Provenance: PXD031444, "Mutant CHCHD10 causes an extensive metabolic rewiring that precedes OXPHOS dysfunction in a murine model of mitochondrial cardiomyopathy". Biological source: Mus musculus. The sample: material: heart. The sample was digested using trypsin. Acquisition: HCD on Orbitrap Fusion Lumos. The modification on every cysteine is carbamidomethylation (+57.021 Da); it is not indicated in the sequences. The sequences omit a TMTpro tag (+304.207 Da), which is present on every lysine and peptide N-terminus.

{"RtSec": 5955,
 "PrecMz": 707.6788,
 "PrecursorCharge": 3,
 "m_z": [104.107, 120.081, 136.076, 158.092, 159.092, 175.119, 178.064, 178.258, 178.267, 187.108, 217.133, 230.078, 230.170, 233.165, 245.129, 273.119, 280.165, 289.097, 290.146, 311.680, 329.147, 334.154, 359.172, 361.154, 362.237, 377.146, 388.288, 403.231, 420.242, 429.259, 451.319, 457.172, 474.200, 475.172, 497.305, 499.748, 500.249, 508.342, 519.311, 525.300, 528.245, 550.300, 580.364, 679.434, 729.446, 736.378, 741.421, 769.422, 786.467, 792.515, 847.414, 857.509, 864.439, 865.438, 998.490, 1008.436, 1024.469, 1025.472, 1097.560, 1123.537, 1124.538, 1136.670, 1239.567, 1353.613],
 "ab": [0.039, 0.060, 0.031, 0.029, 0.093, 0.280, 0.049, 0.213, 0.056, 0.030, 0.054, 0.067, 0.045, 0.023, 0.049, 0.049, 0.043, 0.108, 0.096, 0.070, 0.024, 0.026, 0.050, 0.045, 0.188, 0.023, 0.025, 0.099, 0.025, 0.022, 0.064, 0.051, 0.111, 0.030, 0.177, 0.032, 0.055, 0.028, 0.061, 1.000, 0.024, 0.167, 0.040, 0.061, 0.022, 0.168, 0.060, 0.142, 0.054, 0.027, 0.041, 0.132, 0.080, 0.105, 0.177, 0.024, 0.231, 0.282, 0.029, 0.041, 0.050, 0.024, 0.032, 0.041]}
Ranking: {"GYPFNDVCQWFIDR": "almost certain, 99%"}
Mods: only the fixed ones | Molecular formula: C92[13C]7H138N22[15N]2O26S | Error: +1.7 ppm | Explained intensity: 71% | Bonds covered: 11 of 13 | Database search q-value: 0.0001 | From protein: Sarcalumenin (Srl, Q7TQ48) | Protein's organism: Mus musculus | Precursor neutral mass: 2120.015 Da
Ion assignments: immonium F = 120.081, immonium Y = 136.076, y1-NH3+ = 158.092, immonium W = 159.092, y1+ = 175.119, internal-PF-CO = 217.133, internal-ND = 230.078, internal-PF = 245.129, y2-NH3+ = 273.119, internal-CQ = 289.097, y2+ = 290.146, internal-NDV = 329.147, internal-WF = 334.154, internal-PFN = 359.172, b1+ = 362.237, internal-FND = 377.146, y3+ = 403.231, internal-PFND = 474.200, a2+ = 497.305, b2+ = 525.300, y4+ = 550.300, y5+ = 736.378, b4+ = 769.422, y6-NH3+ = 847.414, y6+ = 864.439, b6+ = 998.490, y7+ = 1024.469, y7+ isotope = 1025.472, b7+ = 1097.560, y8+ = 1123.537, y8+ isotope = 1124.538